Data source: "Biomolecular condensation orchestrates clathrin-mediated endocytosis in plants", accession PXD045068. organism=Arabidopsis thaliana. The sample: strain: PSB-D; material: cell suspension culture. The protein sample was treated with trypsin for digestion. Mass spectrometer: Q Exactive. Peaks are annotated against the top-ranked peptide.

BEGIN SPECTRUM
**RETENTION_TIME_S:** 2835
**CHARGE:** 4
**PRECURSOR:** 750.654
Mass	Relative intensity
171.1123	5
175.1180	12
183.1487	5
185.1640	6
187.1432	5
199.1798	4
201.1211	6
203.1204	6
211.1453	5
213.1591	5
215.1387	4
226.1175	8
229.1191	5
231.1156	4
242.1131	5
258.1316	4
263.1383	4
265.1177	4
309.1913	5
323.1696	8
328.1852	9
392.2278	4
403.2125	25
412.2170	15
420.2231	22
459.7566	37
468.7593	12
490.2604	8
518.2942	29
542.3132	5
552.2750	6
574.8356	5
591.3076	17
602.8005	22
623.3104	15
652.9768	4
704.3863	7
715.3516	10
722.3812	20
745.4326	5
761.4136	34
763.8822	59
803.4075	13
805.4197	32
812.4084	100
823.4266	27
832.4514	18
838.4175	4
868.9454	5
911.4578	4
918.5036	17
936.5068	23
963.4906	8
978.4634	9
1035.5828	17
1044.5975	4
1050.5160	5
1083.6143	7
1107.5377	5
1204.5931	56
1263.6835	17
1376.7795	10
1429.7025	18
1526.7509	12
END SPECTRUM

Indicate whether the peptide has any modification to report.
The answer is no.

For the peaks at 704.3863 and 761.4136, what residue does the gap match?
The gap equals 57.0273 and corresponds to glycine (G), which has a residue mass of 57.0215.

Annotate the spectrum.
{"175.12": "y1 +R", "490.26": "y4 +SID", "591.31": "y5 +T", "704.39": "y6 +L", "761.41": "y7 +G", "832.45": "y8 +A", "963.49": "y9 +M", "1050.52": "y10 +S", "1107.54": "y11 +G", "1204.59": "y12 +P", "602.80": "y12 2+", "1429.70": "y14 +PQ", "715.35": "y14 2+", "1526.75": "y15 +P", "763.88": "y15 2+", "812.41": "y16 2+ +P", "868.95": "y17 2+ +L", "552.28": "b5", "623.31": "b6 +A", "722.38": "b7 +V", "823.43": "b8 +T", "412.22": "b8 2+", "936.51": "b9 +I", "468.76": "b9 2+", "1035.58": "b10 +V", "518.29": "b10 2+", "574.84": "b11 2+ +L", "1263.68": "b12 +D", "1376.78": "b13 +L", "803.41": "y16-H2O 2+", "805.42": "b8-H2O", "403.21": "b8-H2O 2+", "918.50": "b9-H2O", "459.76": "b9-H2O 2+", "171.11": "internal AV", "183.15": "internal LP-CO", "185.16": "internal IV-CO", "187.14": "internal TI-CO", "201.12": "internal VT", "211.15": "internal LP", "213.16": "internal IV", "215.14": "internal TI", "226.12": "internal PQ", "229.12": "internal LD", "242.11": "internal PGS", "323.17": "internal PPQ", "328.19": "internal VLD", "420.22": "internal PPPQ"}

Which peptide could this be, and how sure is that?
HTALEAVTIVLDLPPPQPGSMAGLTSIDR
Match confidence: 99%